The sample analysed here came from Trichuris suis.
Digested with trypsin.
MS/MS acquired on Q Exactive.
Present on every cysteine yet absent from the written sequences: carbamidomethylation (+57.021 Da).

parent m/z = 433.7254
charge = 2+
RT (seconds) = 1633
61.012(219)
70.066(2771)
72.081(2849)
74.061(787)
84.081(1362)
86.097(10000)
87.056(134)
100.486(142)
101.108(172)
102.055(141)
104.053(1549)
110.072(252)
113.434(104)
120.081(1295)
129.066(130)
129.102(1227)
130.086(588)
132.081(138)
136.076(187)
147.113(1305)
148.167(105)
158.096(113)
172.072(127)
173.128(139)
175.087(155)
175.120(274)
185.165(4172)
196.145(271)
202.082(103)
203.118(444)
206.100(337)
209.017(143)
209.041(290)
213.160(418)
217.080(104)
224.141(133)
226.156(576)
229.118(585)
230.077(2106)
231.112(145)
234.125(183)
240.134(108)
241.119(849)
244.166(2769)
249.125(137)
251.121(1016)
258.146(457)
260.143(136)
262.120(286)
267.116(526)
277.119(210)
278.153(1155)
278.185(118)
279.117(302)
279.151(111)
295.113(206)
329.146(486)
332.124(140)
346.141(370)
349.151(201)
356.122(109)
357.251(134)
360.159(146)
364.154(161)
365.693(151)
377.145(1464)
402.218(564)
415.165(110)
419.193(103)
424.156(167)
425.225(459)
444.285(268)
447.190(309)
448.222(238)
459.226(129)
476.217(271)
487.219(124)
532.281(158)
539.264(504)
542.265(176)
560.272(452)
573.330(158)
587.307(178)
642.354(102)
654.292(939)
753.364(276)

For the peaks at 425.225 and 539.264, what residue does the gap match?
The separation is 114.039, consistent with asparagine (N) at residue mass 114.043.

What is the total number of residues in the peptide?
The peptide is 7 residues long.

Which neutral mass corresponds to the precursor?
865.436 Da, obtained as 2 × (m/z − 1.00728).

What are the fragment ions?
  147.113 y1 +K
  278.153 y2 +M
  425.225 y3 +F
  539.264 y4 +N
  654.292 y5 +D
  753.364 y6 +V
  213.160 b2 +LV
  129.102 y1-H2O
  130.086 y1-NH3
  260.143 y2-H2O
  185.165 a2
  202.082 internal DN-CO
  230.077 internal DN
  234.125 internal NF-CO
  251.121 internal FM-CO
  262.120 internal NF
  279.117 internal FM
  329.146 internal VDN
  377.145 internal DNF
  476.217 internal VDNF
  72.081 imm V
  84.081 imm K-NH3
  86.097 imm L/I
  87.056 imm N
  101.108 imm K
  104.053 imm M
  120.081 imm F

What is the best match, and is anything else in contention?
- LVDNFMK	secure, 99%

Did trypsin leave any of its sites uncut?
Missed cleavages: none.

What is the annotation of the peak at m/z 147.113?
m/z: 147.113 | Ion: y1 | Description: the last residue (K), charge 1+

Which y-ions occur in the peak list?
y1, y2, y3, y4, y5 and y6.